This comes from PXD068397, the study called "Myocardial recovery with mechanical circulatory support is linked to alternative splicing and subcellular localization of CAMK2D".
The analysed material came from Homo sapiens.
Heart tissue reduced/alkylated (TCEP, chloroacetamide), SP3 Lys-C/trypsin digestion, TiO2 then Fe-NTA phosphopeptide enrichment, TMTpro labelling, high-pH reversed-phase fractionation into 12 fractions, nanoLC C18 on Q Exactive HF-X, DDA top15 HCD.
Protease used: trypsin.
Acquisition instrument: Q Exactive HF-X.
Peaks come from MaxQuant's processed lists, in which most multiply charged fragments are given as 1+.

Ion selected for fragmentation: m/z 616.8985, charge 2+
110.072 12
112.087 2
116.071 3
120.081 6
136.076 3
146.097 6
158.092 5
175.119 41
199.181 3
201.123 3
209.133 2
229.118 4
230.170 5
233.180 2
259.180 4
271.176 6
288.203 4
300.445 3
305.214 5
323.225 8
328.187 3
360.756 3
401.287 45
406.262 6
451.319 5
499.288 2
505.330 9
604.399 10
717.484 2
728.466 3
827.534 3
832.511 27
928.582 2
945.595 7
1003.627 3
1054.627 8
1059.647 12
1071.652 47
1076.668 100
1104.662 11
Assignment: [TMTpro]-TVVLDLLR
Match probability: 99%
Modified residues: a TMTpro tag on the N-terminus | Calculated mass: 1231.7825 Da | Precursor error: -0.0 ppm | Cleavages seen: 7 of 7 | Protein: Acetyl-CoA carboxylase 2 (ACACB, O00763) | Taxon: Homo sapiens
Identified fragments: 175.119 (y1) | 288.203 (y2) | 401.287 (y3) | 728.466 (y6) | 827.534 (y7) | 406.262 (b1) | 505.330 (b2) | 604.399 (b3) | 717.484 (b4) | 832.511 (b5) | 945.595 (b6) | 158.092 (y1-NH3) | 271.176 (y2-NH3) | 499.288 (y4-NH3) | 328.187 (internal-VLD) | 112.087 (immonium R-NH3) | 305.214 (tag ion)